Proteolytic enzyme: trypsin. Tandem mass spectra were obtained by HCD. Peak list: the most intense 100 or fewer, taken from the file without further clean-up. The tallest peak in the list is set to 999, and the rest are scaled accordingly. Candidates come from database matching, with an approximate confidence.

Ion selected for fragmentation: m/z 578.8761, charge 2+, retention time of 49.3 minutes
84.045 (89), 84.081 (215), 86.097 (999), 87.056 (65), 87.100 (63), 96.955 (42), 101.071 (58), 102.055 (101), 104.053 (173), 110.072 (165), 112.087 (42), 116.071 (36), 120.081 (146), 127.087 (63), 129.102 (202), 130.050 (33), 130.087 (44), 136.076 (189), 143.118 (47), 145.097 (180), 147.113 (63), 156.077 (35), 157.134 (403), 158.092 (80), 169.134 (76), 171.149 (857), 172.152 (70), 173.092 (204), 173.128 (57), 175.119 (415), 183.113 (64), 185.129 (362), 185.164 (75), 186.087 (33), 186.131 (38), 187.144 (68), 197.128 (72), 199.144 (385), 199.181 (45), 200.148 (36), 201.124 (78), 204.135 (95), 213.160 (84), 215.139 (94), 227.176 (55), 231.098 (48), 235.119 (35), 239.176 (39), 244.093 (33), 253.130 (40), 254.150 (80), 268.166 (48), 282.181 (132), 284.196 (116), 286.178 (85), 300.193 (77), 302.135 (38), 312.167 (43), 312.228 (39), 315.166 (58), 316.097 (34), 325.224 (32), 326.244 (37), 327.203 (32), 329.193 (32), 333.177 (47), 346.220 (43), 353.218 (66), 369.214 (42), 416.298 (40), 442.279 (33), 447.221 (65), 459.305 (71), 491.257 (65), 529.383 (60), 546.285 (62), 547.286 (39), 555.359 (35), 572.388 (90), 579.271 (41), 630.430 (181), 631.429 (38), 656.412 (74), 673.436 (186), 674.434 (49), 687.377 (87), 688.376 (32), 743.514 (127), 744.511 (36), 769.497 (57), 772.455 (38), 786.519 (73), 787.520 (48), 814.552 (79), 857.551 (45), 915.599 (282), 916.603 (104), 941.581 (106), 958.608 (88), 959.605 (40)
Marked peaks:
imm L/I	86.097
a2	171.149
y1	175.119
b2	199.144
y5	673.436
b3-H2O	282.181
y8-NH3	941.581
y4	572.388
y8	958.608
internal TAL	286.178
y1-NH3	158.092
b3	300.193
y5-NH3	656.412
y6	786.519
y3	459.305
a2 13C	172.152
b4-H2O	353.218
imm L/I 13C	87.100
y6-NH3	769.497
y5 13C	674.434
internal TAL-H2O	268.166
y6 13C	787.520
y7	857.551
y2	346.220
imm R-NH3	112.087
y8 13C	959.605
b2 13C	200.148
y4-NH3	555.359
y3-NH3	442.279
y2-NH3	329.193
Hits:
- VVTALTLLK[Carbamyl]R (0.90)
Modifications: carbamylation on K9
Molecular formula: C52H97N15O14
Share of listed intensity explained: 42%
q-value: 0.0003
Neutral mass: 1155.738 Da
Stretches of unproven order: none